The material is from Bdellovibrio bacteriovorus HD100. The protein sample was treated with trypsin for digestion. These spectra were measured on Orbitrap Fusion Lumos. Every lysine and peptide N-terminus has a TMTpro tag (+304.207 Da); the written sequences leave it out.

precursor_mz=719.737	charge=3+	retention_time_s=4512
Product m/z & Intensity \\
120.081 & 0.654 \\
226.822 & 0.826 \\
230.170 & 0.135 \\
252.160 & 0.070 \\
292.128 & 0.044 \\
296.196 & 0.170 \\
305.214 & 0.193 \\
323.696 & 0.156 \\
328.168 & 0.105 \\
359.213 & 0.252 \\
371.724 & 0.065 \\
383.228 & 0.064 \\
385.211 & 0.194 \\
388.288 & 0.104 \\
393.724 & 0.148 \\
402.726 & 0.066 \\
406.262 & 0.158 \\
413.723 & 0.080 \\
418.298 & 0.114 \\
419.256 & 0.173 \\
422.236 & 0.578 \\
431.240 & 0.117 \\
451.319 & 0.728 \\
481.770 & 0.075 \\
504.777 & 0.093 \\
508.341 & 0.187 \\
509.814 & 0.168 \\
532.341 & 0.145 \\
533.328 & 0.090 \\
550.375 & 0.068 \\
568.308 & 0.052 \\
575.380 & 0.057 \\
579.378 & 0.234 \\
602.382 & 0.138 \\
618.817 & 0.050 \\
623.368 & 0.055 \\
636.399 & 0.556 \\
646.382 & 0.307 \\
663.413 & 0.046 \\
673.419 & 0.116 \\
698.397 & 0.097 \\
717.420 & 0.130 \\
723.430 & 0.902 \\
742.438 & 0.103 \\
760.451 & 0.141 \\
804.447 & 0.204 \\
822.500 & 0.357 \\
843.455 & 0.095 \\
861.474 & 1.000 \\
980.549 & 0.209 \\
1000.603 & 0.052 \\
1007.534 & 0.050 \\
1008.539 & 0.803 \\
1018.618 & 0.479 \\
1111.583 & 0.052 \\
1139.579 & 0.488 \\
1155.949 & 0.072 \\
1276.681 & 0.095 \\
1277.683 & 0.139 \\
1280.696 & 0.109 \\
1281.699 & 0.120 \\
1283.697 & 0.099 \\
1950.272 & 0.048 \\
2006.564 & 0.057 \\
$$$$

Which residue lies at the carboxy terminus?
K, lysine.

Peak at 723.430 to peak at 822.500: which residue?
A difference of 99.070 is observed; it matches valine (V), residue mass 99.068.

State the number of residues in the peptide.
15 amino acid residues.

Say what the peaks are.
120.081: immonium F
292.128: internal SGF
296.196: internal PVV
305.214: tag ion
328.168: internal MPV
383.228: internal PVVS
419.256: b1
451.319: y1
509.814: y7++
532.341: b2
568.308: internal PVVSGQ
579.378: y2
636.399: y3
646.382: b3
717.420: b4
723.430: y4
804.447: b5
822.500: y5
843.455: b6-H2O
861.474: b6
980.549: a7
1000.603: y7-H2O
1008.539: b7
1018.618: y7
1111.583: a8
1139.579: b8

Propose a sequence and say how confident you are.
1) NLNASGFMPVVSGQK	confident, 99%